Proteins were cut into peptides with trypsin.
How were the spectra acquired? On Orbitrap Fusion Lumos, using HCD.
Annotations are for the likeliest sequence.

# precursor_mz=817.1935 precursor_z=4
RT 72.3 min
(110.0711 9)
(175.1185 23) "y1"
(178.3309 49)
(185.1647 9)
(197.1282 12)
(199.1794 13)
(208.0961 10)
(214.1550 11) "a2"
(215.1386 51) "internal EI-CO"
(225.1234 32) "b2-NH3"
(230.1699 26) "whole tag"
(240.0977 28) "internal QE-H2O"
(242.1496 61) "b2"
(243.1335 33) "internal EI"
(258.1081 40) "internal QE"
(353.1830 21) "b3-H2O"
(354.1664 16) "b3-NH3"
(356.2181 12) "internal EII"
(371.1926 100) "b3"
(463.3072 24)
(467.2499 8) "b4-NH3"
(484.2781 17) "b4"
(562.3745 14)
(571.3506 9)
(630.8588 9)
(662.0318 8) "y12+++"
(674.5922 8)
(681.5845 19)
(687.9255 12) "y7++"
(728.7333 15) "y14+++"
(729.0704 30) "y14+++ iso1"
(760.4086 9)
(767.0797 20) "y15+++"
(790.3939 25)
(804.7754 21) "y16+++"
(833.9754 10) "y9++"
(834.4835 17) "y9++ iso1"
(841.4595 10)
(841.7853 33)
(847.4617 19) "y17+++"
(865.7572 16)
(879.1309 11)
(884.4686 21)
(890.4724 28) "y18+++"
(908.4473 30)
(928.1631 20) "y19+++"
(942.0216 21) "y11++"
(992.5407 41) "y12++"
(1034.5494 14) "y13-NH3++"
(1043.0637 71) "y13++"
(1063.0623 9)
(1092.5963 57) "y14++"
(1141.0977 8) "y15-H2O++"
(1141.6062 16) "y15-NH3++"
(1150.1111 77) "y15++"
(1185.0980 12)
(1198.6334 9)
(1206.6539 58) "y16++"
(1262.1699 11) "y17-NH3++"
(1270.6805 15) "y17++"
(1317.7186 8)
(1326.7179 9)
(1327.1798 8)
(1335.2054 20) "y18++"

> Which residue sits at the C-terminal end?
Arginine, written R.

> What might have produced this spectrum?
IQEIIEQLDVTTSEYEK(+229.16)EK(+229.16)LNER
Confidence: 0.99
Could also be: none close

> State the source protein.
60 kDa heat shock protein, mitochondrial (HSPD1, P10809), residues 371 to 393.